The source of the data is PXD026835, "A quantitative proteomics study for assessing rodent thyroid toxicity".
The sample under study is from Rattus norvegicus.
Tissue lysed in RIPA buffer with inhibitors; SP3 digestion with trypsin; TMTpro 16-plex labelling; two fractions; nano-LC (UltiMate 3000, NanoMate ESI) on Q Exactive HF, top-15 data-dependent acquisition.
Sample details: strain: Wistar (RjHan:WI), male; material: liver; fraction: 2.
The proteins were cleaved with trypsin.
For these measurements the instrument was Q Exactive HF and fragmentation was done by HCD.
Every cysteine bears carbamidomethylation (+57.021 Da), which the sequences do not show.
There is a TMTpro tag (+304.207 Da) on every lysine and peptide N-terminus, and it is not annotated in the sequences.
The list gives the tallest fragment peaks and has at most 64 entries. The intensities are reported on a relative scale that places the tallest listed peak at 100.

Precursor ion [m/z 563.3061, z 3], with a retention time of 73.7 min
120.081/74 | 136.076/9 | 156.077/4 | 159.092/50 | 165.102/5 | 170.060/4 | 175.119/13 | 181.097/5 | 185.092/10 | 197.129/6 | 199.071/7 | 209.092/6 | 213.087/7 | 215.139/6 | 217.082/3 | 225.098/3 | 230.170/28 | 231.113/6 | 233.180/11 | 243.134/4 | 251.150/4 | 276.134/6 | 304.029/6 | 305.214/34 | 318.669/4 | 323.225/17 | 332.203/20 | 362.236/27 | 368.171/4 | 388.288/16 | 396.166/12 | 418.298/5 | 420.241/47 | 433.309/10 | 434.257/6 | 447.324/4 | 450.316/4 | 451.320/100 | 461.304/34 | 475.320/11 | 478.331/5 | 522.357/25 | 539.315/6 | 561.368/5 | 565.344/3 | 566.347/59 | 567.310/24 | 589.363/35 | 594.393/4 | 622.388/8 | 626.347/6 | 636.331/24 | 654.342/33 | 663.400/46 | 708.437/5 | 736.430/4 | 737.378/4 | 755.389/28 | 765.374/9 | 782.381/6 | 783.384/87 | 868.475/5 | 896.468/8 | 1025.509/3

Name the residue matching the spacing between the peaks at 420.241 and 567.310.
The interval measures 147.069 and matches phenylalanine (F), residue mass 147.068.

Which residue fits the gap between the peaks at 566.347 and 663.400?
Difference 97.053, in line with proline (P) (residue mass 97.053).

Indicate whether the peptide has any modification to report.
No modifications to list.

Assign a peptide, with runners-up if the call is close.
DFSELEPDK [confident, 99%]

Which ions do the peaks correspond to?
y1 451.320, y2 566.347, y3 663.400, y3++ 332.203, b1 420.241, b2 567.310, b3 654.342, b4 783.384, b5 896.468, b6 1025.509, y1-H2O 433.309, b3-H2O 636.331, b4-H2O 765.374, a2 539.315, a3 626.347, a4 755.389, a5 868.475, internal PD-CO 185.092, internal SE-H2O 199.071, internal PD 213.087, internal EL-CO 215.139, internal SE 217.082, internal EL 243.134, imm(F) 120.081, whole tag 305.214

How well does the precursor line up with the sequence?
m/z (calc) = 563.3060; error = +0.2 ppm.

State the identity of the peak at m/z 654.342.
That's b3 at m/z 654.342, in other words the first 3 residues (DFS), charge 1+.

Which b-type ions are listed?
b1, b2, b3, b4, b5 and b6.